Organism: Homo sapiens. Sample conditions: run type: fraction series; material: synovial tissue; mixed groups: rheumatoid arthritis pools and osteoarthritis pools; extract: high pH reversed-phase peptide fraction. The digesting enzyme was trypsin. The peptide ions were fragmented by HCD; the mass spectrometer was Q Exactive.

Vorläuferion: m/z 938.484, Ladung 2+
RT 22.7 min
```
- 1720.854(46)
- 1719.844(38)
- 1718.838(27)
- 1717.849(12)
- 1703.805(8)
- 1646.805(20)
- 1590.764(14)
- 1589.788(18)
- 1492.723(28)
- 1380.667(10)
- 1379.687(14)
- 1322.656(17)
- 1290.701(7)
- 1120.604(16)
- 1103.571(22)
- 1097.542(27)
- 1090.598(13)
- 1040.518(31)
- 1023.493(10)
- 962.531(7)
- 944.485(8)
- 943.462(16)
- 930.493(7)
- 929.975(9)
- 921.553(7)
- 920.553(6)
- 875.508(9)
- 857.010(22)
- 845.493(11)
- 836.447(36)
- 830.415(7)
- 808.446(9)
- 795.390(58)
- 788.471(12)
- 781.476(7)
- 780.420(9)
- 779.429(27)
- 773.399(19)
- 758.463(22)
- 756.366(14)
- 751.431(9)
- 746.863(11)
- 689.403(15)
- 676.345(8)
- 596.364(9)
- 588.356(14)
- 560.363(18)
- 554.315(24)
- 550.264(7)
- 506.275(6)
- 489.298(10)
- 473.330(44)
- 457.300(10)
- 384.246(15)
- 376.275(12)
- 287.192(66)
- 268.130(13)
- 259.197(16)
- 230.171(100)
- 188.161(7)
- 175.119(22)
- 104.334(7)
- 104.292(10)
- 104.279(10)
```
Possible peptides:
1. [TMT6plex]-GPP[Oxidation]GPQGPP[Oxidation]GPP[Oxidation]GPSFR (prob. 75%)
What each peak is: 175.119 [y1], 230.171 [intact tag], 259.197 [a1], 268.130 [int. PP[Oxidation]G], 287.192 [b1], 384.246 [b2], 506.275 [y4], 550.264 [int. PP[Oxidation]GPQG], 554.315 [b4], 676.345 [y6], 746.863 [y15²⁺], 751.431 [a6], 756.366 [y7-NH3], 773.399 [y7], 779.429 [b6], 795.390 [y16²⁺], 830.415 [y8], 836.447 [b7], 929.975 [precursor-NH3²⁺], 943.462 [y9], 1023.493 [y10-NH3], 1040.518 [y10], 1097.542 [y11], 1103.571 [b10], 1322.656 [y13], 1379.687 [y14], 1492.723 [y15], 1589.788 [y16]